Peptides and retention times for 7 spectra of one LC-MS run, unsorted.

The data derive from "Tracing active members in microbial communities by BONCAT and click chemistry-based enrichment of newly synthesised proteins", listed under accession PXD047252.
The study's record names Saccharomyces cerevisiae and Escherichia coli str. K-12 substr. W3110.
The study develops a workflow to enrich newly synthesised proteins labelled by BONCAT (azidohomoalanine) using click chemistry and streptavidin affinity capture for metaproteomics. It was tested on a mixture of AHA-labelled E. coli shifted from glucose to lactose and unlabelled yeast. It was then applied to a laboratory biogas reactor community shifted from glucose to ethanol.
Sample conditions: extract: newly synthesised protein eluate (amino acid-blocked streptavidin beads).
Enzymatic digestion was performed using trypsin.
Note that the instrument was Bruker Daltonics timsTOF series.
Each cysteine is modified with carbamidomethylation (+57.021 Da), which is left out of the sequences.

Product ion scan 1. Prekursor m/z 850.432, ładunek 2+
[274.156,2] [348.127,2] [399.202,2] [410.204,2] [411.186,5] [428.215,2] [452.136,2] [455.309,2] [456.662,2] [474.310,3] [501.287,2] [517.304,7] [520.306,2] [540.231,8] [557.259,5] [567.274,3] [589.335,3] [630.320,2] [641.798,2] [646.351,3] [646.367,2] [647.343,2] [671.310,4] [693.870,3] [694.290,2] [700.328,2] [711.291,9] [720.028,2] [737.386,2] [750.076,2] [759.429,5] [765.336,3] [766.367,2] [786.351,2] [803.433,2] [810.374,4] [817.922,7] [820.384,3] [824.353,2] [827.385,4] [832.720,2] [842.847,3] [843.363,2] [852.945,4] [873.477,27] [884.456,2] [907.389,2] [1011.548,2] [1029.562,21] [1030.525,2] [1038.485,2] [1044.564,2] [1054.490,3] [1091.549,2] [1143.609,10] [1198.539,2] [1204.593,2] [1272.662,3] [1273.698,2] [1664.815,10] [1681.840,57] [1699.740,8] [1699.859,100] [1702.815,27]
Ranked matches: {"QADLENGVNLEQTIR": "firm"}
Peak annotations: 410.20: b4-18, 411.19: b4-17, 428.22: b4, 517.30: y4, 540.23: b5-17, 557.26: b5, 646.35: y5, 671.31: b6, 711.29: b7-17, 759.43: y6, 810.37: b8-17, 827.39: b8, 873.48: y7, 1011.55: y9-18, 1029.56: y9, 1143.61: y10, 1272.66: y11, 1699.86: precursor
Eluted at 31.3 min

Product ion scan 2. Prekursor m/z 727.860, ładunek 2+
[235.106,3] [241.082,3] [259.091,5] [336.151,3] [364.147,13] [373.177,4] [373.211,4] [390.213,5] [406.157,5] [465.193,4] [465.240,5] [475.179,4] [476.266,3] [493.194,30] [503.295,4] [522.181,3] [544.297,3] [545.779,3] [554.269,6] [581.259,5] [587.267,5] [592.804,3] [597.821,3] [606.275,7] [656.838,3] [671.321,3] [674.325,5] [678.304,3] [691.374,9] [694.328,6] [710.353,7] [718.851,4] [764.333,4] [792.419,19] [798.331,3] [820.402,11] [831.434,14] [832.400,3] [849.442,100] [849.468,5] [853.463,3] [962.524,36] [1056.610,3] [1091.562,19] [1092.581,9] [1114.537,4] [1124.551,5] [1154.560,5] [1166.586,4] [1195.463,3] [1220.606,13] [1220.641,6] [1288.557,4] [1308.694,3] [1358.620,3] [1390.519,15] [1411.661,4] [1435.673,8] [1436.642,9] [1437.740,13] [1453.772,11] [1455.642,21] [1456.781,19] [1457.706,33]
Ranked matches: {"SFEEIGTSTLQSR": "firm"}
Peak annotations: 235.11: b2, 241.08: int EE-18, 259.09: int EE, 336.15: a3, 364.15: b3, 373.18: y3-17, 390.21: y3, 406.16: int FEE, 475.18: b4-18, 493.19: b4, 503.30: y4, 606.28: b5, 691.37: y6, 718.85: precursor-18(2+), 764.33: b7, 792.42: y7, 831.43: y8-18, 832.40: y8-17, 849.44: y8, 962.52: y9, 1091.56: y10, 1220.61: y11
Eluted at 28.0 min

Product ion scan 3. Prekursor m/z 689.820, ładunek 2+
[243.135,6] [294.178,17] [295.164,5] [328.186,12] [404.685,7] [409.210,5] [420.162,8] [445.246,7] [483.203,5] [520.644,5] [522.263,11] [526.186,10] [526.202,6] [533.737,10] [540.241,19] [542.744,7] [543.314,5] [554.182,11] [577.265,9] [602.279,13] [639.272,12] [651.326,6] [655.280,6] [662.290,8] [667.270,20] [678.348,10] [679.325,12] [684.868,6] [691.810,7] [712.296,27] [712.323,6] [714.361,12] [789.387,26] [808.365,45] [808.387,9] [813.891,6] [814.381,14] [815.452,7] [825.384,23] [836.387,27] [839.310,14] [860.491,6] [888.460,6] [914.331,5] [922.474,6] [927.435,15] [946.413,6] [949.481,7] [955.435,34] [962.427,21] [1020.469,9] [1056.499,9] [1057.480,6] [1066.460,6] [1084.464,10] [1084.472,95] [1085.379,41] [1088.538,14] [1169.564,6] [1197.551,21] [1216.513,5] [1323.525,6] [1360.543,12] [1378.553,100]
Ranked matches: {"M(+15.99)TPHPVEFELY": "firm"}
Peak annotations: 295.16: y2, 404.69: b7(2+), 483.20: b4, 533.74: b9-18(2+), 542.74: b9(2+), 602.28: int PVEFE, 651.33: a6, 679.33: b6, 808.37: b7, 927.44: a8, 955.44: b8, 1066.46: b9-18, 1084.47: b9, 1169.56: a10, 1197.55: b10
Eluted at 35.0 min

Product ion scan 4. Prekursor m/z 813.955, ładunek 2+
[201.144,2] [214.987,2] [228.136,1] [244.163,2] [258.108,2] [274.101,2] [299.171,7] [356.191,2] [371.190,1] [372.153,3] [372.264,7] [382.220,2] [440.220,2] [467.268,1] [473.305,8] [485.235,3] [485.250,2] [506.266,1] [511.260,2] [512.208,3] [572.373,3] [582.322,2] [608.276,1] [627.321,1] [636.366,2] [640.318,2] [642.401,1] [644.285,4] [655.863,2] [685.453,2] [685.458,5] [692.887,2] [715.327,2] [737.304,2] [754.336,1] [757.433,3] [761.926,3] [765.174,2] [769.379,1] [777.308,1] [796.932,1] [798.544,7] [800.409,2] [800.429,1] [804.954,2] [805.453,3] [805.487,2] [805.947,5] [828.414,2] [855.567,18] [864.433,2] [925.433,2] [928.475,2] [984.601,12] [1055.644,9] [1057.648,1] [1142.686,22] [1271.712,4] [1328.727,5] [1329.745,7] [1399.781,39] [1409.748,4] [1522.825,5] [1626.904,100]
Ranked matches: {"NIAGESAEGLLVTKPK": "firm"}
Peak annotations: 228.14: b2, 244.16: y2, 258.11: int AGE, 274.10: int GES, 299.17: b3, 356.19: b4, 371.19: int IAGE, 372.26: y3, 473.31: y4, 485.24: b5, 572.37: y5, 636.37: y12(2+), 655.86: y13-18(2+), 685.46: y6, 754.34: b8-18, 798.54: y7, 804.95: precursor-18(2+), 805.45: precursor-17(2+), 805.95: precursor-17(2+) isotope, 855.57: y8, 925.43: b10-17, 984.60: y9, 1055.64: y10, 1142.69: y11, 1271.71: y12, 1328.73: y13, 1399.78: y14, 1626.90: precursor
Eluted at 26.6 min

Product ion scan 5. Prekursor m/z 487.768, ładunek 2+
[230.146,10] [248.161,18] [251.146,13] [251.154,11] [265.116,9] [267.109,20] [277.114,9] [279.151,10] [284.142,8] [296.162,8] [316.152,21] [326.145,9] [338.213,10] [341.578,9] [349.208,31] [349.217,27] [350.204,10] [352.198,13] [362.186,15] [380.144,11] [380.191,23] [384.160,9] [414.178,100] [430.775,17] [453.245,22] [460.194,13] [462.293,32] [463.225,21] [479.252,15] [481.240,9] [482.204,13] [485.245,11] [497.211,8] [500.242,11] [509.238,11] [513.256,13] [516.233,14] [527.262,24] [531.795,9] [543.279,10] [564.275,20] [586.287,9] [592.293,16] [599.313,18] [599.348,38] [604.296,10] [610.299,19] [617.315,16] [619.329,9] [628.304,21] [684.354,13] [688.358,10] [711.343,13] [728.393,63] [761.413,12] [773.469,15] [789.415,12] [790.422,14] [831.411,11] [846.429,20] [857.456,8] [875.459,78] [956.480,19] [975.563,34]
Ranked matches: {"VFEHITTK": "firm"}
Peak annotations: 230.15: y2-18, 248.16: y2, 349.21: y3, 352.20: int HIT, 380.19: int EHI, 414.18: int FEH, 453.25: int HITT, 462.29: y4, 479.25: precursor-17(2+), 481.24: int EHIT, 527.26: int FEHI, 599.35: y5, 728.39: y6, 857.46: y7-18, 875.46: y7
Eluted at 20.8 min

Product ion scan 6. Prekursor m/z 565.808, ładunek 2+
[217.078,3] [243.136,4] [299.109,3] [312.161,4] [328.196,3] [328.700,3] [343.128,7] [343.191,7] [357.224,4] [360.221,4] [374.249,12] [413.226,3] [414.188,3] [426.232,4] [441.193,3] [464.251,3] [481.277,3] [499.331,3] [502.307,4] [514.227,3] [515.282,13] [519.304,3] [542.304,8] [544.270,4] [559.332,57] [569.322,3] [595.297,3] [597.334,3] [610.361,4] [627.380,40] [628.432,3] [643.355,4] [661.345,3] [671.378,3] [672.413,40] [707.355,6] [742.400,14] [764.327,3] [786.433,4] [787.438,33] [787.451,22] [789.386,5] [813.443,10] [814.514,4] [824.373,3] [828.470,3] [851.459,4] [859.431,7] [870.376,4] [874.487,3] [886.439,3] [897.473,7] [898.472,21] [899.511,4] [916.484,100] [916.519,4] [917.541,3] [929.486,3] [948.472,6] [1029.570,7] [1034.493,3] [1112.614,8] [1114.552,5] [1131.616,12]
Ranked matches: {"TLEDLGQAKR": "firm"}
Peak annotations: 328.20: y6-17(2+), 357.22: y3-17, 374.25: y3, 441.19: b4-18, 502.31: y4, 515.28: y9(2+), 542.30: y5-17, 559.33: y5, 672.41: y6, 787.44: y7, 898.47: y8-18, 916.48: y8, 1029.57: y9
Eluted at 18.8 min

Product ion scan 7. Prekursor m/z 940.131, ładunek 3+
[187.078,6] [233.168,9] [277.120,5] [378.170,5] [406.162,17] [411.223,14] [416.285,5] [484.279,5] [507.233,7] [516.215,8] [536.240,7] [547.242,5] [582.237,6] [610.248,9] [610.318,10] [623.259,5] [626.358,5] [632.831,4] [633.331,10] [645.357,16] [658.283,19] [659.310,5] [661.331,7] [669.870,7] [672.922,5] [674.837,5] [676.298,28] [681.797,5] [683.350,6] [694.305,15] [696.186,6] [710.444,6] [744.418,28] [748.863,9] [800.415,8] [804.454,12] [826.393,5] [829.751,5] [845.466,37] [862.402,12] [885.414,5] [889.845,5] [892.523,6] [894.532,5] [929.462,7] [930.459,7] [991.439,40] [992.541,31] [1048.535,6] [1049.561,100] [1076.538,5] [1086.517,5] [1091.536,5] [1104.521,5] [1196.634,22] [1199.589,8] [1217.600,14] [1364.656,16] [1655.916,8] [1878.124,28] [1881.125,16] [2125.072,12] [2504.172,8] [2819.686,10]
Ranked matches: {"TTFGESAPAELLFEEFGFTVDNVVAK": "firm"}
Peak annotations: 277.12: int FE, 406.16: int FEE, 411.22: int PAEL, 416.29: y4, 536.24: b5, 623.26: b6, 645.36: y6, 676.30: b7-18, 694.31: b7, 744.42: y7, 845.47: y8, 862.40: b9, 991.44: b10, 992.54: y9, 1049.56: y10, 1086.52: b11-18, 1104.52: b11, 1196.63: y11, 1199.59: b12-18, 1217.60: b12, 1364.66: b13, 2125.07: y19
Eluted at 62.5 min